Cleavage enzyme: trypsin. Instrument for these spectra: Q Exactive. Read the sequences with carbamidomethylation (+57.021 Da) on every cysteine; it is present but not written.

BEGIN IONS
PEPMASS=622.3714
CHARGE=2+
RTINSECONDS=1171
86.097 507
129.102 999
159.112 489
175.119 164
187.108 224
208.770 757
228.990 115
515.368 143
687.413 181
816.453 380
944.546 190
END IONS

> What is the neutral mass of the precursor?
First m/z − 1.00728, then × 2: 1242.728 Da.

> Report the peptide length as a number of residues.
Length: 11 residues.

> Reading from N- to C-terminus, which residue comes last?
Arginine, R.

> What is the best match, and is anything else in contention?
SVLKEGDIVKR (99%)

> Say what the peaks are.
86.097: Imm-L/I, 159.112: a2, 175.119: y1, 187.108: b2, 515.368: y4, 687.413: y6, 816.453: y7, 944.546: y8